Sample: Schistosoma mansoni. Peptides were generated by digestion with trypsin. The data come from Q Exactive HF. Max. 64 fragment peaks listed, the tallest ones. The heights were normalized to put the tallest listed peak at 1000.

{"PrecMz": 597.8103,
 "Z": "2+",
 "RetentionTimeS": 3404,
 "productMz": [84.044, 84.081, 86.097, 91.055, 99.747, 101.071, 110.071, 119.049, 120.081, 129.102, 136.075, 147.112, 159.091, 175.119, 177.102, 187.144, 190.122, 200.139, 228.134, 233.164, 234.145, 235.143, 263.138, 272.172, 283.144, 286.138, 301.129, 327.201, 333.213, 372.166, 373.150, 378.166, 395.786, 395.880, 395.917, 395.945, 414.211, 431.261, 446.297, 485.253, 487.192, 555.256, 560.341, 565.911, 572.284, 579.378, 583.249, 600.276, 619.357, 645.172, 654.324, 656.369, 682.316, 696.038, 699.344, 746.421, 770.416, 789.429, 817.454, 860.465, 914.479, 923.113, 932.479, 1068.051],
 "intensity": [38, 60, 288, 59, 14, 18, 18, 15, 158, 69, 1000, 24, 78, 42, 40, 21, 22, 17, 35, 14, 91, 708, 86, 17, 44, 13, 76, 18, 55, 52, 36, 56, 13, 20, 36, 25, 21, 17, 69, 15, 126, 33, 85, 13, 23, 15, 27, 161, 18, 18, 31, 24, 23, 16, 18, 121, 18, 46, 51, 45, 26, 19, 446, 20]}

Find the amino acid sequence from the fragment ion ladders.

Given a precursor m/z of 597.8103 and a charge of 2+, the neutral mass equals 1193.606 Da.

For the y series, read from the C-terminus and start from water plus a proton (19.018):
y1 147.112: +128.094 = K
y2 234.145: +87.033 = S
y3 333.213: +99.068 = V
y4 446.297: +113.084 = L/I
y5 560.341: +114.044 = N
y6 746.421: +186.080 = W
y7 817.454: +71.033 = A
y8 932.479: +115.025 = D
From: last y ion; to: whole peptide (MH+); difference: 262.13 = a gap, perhaps V + Y

b ladder (N-terminus first), start = proton (1.007):
b2 263.138: +262.131 = a gap, perhaps V + Y
b3 378.166: +115.028 = D

The steps fix [262.131 Da]DAWNLVSK, where a mass stands for residues that they leave open. L stands for leucine or isoleucine, which have the same mass.

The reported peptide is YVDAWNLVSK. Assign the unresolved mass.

YV accounts for the 262.131 gap (calc. 262.132).
The peptide's calculated mass is 1193.608 Da.

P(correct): 0.99
Peak identities: imm K-NH3 = 84.081 | imm L/I = 86.097 | y1-H2O = 129.102 | imm Y = 136.075 | y1 = 147.112 | imm W = 159.091 | int. NL-CO = 200.139 | int. NL = 228.134 | y2 = 234.145 | a2 = 235.143 | b2 = 263.138 | int. VDA = 286.138 | int. WN = 301.129 | int. NLV = 327.201 | y3 = 333.213 | int. AWN = 372.166 | int. DAW = 373.150 | b3 = 378.166 | int. WNL = 414.211 | y4 = 446.297 | int. AWNL = 485.253 | int. DAWN = 487.192 | y5 = 560.341 | y6 = 746.421 | y7 = 817.454 | y8-H2O = 914.479 | y8 = 932.479